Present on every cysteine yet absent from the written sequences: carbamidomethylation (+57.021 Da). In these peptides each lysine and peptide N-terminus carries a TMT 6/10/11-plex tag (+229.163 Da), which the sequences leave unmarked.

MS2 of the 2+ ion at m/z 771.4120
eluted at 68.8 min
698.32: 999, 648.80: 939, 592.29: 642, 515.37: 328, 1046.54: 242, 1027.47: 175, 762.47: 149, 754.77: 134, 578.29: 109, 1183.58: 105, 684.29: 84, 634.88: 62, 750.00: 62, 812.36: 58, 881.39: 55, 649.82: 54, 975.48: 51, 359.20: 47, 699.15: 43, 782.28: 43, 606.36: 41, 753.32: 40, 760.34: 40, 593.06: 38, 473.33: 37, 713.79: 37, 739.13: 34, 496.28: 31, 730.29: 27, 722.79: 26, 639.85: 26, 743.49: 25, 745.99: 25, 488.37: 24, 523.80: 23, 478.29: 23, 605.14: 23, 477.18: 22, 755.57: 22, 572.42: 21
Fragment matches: 359.20 (y3 +LVQ) | 496.28 (y4 +H) | 730.29 (y6 +YA) | 1027.47 (y9 +PAE) | 515.37 (b3 +LGD) | 812.36 (b6 +PAE) | 975.48 (b7 +Y) | 1046.54 (b8 +A) | 1183.58 (b9 +H) | 592.29 (b9^2+) | 648.80 (b10^2+ +L) | 698.32 (b11^2+ +V) | 478.29 (y4-H2O) | 762.47 (p-H2O^2+)
Possible identities:
* LGDPAEYAHLVQ (prob. 0.99)
Precursor mass error: +0.4 ppm
Matched intensity: 77%
Cleavages seen: 7 of 11
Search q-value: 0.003
Protein: 3-hydroxyacyl-CoA dehydrogenase type-2 (Hsd17b10, O08756)
Residues: 227-238
Protein's organism: Mus musculus

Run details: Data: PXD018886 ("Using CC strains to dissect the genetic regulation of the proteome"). The analysed material came from Mus musculus. Sample conditions: material: liver; strain: Collaborative Cross inbred strains (mixed); mixed: 10 Collaborative Cross mice of both sexes plus pooled reference channel. The peptides come from proteins digested with trypsin. Mass spectrometer Orbitrap Fusion Lumos, fragmentation CID. The fragment scans are low resolution (about ±0.5 m/z).